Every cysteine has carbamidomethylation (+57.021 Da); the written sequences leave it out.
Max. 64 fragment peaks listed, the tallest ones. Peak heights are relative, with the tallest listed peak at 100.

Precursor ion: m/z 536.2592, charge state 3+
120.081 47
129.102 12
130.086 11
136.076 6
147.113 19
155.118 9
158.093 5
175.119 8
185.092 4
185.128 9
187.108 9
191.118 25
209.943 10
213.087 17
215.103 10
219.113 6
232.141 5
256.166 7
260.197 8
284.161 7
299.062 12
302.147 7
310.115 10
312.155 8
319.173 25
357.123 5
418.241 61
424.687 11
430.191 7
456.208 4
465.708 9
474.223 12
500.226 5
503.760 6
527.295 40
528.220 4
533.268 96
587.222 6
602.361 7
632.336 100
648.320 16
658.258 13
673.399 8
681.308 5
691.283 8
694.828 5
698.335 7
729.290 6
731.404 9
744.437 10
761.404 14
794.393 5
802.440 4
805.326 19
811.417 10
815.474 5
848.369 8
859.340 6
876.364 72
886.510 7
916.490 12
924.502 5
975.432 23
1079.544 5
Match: AFDGHYNAVVDVSGR (high, 99%)
Molecular formula: C70H103N21O23; Calculated mass: 1605.7536 Da; Precursor error: +1.4 ppm; Matched intensity: 63%; Bonds covered: 11 of 14; Measured neutral mass: 1605.756 Da; Residues the ladder does not order: A1-F2, D3-H5
Annotation:
  120.08 imm F
  136.08 imm Y
  158.09 y1-NH3
  175.12 y1
  187.11 internal VS
  191.12 a2
  215.10 internal VD
  219.11 b2
  232.14 y2
  302.15 y3-NH3
  310.12 internal DGH
  319.17 y3
  418.24 y4
  500.23 a5
  528.22 b5
  533.27 y5
  632.34 y6
  691.28 b6
  694.83 y13 2+
  731.40 y7
  802.44 y8
  805.33 b7
  848.37 a8
  859.34 b8-NH3
  876.36 b8
  916.49 y9
  975.43 b9
  1079.54 y10
Probable co-eluting peptide: LAAAAAAIAATR (2+, m/z 535.82): b2 185.13, b3 256.17, y6 602.36, y7 673.40, y8 744.44, y9 815.47, y10 886.51

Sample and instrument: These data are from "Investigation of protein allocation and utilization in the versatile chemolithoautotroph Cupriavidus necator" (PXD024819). The material is from Cupriavidus necator H16. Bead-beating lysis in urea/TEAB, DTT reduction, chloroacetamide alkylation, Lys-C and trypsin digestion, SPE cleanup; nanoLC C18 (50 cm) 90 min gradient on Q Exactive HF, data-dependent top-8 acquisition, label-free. Sample details: strain: H16 (DSM 428); genome: GCA_000009285.2; material: whole cells; setting: chemostat steady state; medium: minimal medium, ammonium limitation (fructose carbon source); dilution rate: 0.25 per hour. Proteins were subjected to digestion with trypsin. Run on Q Exactive HF, fragmented with HCD.